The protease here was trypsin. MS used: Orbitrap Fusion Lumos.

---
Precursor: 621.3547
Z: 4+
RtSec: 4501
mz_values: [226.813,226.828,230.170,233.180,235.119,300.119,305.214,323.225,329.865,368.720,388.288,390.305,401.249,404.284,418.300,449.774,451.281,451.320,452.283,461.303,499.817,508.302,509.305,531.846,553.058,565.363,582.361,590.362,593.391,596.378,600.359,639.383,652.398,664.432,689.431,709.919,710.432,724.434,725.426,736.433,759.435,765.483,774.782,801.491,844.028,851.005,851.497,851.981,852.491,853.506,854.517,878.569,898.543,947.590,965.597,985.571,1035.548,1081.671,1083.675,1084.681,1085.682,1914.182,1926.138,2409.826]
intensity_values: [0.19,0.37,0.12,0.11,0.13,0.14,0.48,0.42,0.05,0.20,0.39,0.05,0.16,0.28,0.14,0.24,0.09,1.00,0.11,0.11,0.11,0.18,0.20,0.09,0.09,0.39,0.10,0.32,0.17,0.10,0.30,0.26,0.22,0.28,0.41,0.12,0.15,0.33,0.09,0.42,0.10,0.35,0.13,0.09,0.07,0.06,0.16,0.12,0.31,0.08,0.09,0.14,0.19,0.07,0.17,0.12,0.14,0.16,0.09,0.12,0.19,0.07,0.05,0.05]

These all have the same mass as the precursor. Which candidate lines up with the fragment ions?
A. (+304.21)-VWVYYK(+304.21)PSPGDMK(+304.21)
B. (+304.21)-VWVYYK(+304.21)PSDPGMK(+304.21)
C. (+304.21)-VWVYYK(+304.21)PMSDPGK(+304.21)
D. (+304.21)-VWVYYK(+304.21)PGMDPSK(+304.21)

Result: B, (+304.21)-VWVYYK(+304.21)PSDPGMK(+304.21). Looking at matched b and y ions, we get 8 for A, 11 for B, 7 for C and 7 for D.

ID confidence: near certain
Explained peaks: 300.119 internal-PSD, 305.214 intact tag, 368.720 y4++, 404.284 b1, 451.320 y1, 582.361 y2, 590.362 b2, 639.383 y3, 689.431 b3, 724.434 b6++, 725.426 y8-H2O++, 736.433 y4, 759.435 internal-YYK(+304.21), 852.491 b4, 1035.548 y7
Likely also present: (+304.21)-FTVLISPHVNK(+304.21), charge 3, m/z 621.72; its peaks: 565.363 y2, 652.398 b3, 664.432 y3, 765.483 b4, 801.491 y4, 878.569 b5, 898.543 y5, 965.597 b6, 985.571 y6